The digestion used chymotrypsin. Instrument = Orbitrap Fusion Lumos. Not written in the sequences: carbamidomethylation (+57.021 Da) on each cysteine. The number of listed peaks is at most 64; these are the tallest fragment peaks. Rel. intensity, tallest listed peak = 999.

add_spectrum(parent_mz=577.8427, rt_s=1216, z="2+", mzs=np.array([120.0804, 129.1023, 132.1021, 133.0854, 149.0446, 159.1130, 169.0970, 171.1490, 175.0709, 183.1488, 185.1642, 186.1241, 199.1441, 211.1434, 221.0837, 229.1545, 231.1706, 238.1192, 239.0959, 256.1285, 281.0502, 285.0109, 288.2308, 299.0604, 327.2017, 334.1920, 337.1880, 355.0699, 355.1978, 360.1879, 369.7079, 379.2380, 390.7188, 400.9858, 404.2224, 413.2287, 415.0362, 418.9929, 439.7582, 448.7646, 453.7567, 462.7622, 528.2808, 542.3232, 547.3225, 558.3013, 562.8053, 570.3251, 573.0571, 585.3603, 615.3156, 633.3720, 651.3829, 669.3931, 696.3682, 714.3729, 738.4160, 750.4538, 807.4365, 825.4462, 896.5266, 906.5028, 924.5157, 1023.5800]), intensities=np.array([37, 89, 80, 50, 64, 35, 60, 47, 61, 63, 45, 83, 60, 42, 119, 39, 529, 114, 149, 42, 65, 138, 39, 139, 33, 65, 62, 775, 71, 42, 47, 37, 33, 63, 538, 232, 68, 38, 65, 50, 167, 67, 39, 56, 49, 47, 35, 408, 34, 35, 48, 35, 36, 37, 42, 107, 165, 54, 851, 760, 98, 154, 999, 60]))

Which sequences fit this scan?
SSGKPIPASVVL
Reliability: 0.99
Could also be: none found

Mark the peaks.
mz,ion
132.1021,y1
231.1706,y2
585.3603,y6
175.0709,b2
360.1879,b4
570.3251,b6
334.1920,b7^2+
738.4160,b8
369.7079,b8^2+
825.4462,b9
413.2287,b9^2+
924.5157,b10
462.7622,b10^2+
1023.5800,b11
807.4365,b9-18
404.2224,b9-18^2+
906.5028,b10-18
453.7567,b10-18^2+
896.5266,a10
169.0970,internal PA
171.1490,internal VV-28
183.1488,internal PI-28
186.1241,internal GK
199.1441,internal VV
211.1434,internal PI
238.1192,internal PAS-18
256.1285,internal PAS
355.1978,internal PASV

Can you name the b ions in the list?
b2, b4, b6, b7, b8, b9, b10 and b11.